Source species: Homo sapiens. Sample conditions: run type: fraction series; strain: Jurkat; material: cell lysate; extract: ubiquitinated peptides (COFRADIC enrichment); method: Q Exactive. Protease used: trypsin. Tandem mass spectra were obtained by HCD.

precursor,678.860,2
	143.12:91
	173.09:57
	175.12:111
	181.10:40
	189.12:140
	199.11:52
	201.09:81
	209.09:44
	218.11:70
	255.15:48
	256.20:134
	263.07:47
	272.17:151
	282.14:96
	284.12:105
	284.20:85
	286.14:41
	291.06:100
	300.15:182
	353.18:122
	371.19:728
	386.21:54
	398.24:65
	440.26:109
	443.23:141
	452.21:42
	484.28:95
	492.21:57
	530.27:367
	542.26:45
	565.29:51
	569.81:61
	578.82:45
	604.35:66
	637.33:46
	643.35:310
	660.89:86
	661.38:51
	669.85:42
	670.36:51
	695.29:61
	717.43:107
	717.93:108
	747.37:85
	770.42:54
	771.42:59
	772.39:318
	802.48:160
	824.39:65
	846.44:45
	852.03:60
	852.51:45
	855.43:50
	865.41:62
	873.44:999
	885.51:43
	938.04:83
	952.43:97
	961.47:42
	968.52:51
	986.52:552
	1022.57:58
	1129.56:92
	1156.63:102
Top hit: (ac)-AEKLTELSGNPR (50%); alternatively AEK(ac)LTELSGNPR (50%)
The fragments leave the site open.
Peak identities for the first candidate: {"175.12": "y1", "272.17": "y2", "386.21": "y3", "443.23": "y4", "530.27": "y5", "643.35": "y6", "772.39": "y7", "873.44": "y8", "986.52": "y9", "371.19": "b3", "484.28": "b4", "255.15": "y2-NH3", "855.43": "y8-H2O", "968.52": "y9-H2O", "353.18": "b3-H2O", "669.85": "precursor-H2O²⁺", "670.36": "precursor-H2O²⁺+i"}